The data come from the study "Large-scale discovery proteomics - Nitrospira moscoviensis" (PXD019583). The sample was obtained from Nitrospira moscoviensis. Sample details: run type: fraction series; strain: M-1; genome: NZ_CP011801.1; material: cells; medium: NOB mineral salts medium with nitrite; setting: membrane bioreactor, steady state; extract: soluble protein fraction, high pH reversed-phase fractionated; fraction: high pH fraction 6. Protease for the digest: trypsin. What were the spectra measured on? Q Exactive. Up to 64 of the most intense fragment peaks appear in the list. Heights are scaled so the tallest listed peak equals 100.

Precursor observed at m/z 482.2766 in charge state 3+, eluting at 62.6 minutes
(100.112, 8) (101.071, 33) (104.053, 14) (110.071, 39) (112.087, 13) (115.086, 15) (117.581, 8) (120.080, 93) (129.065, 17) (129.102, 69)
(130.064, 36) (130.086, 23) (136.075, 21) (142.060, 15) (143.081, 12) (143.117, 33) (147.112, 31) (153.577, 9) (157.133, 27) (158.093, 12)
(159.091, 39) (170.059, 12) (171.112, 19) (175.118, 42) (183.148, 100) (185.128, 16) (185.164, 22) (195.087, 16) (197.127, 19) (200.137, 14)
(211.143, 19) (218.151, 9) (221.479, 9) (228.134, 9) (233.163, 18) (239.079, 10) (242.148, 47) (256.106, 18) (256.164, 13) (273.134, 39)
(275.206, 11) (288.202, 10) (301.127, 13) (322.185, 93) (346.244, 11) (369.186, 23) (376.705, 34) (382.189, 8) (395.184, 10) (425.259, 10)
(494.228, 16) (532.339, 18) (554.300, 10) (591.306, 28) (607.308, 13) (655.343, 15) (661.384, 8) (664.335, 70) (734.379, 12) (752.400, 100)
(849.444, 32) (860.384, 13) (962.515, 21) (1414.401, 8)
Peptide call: GALAAVLGMESVAKK (almost certain)
Modifications: none; Calculated mass: 1443.8119 Da; Precursor mass error: -2.7 ppm; Share of listed intensity explained: 25%; Cleavages seen: 8 of 14; Neutral mass: 1443.808 Da; Stretches of unproven order: G1-A2, A4-L7, G8-M9, S11-V12
Assignments: a2 at 101.071, immonium M at 104.053, b2 at 129.065, y1-H2O at 129.102, y1-NH3 at 130.086, y1 at 147.112, b3 at 242.148, y2 at 275.206, y6-H2O^2 at 322.185, y3 at 346.244, y5 at 532.339, y6 at 661.384, y8 at 849.444